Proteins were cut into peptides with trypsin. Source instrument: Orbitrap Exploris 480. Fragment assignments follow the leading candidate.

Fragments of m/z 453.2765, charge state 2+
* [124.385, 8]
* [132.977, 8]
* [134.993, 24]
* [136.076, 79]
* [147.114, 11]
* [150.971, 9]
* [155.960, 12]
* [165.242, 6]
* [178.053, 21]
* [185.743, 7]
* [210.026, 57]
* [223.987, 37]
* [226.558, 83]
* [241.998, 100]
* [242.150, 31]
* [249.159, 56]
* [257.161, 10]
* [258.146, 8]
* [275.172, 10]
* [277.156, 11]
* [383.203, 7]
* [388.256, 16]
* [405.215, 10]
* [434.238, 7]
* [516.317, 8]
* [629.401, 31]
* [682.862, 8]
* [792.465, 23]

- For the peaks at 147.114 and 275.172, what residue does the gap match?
  The match is glutamine (Q): gap 128.058, residue mass 128.059.

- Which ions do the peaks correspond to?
  y1 147.114; y2 275.172; y3 388.256; y4 516.317; y5 629.401; y6 792.465; b2 277.156; y2-H2O 257.161; y2-NH3 258.146; a2 249.159; int YLQ 405.215; immonium Y 136.076

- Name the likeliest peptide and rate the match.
  LYLQIQK
Assignment confidence: confident

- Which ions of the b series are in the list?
  b2.

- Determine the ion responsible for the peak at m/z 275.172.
  The signal at m/z 275.172 corresponds to y2, namely the last 2 residues (QK), charge 1+.